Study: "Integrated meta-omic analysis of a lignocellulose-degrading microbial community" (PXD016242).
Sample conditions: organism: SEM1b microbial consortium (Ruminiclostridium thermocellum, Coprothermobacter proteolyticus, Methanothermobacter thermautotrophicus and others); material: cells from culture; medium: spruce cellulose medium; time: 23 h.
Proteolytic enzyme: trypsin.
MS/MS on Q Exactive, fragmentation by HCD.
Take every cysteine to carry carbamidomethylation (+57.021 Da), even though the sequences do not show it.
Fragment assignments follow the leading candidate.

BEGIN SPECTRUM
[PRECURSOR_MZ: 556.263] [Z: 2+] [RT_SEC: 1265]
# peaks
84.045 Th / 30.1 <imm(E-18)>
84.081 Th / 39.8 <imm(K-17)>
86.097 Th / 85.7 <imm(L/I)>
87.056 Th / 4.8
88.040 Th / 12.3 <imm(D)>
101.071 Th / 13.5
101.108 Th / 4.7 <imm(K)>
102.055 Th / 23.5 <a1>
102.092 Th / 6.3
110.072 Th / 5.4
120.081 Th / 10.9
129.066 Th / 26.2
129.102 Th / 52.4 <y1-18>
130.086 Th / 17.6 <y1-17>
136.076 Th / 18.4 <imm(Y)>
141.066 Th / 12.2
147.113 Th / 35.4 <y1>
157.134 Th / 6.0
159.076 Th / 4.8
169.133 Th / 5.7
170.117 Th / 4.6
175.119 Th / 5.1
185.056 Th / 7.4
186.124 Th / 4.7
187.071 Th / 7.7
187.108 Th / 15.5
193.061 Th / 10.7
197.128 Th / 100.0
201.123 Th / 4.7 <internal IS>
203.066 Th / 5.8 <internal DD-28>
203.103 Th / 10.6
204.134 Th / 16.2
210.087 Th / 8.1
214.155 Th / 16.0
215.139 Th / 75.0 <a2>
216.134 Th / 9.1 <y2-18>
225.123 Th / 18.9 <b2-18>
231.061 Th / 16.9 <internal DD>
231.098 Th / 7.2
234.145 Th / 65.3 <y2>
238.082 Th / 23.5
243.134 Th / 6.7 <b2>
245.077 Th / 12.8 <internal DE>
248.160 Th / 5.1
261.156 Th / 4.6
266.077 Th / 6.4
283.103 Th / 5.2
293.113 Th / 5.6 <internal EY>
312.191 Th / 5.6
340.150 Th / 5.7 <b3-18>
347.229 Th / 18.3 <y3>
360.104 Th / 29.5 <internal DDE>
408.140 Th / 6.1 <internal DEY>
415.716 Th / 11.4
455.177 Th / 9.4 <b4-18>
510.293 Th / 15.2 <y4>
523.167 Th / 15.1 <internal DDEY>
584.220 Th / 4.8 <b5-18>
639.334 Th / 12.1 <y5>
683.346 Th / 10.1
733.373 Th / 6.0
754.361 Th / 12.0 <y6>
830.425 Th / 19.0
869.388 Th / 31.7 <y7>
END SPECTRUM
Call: EIDDEYISK
ID confidence: firm
Modified residues: none
Calculated mass: 1110.5081 Da
Share of listed intensity explained: 63%
Precursor neutral mass: 1110.511 Da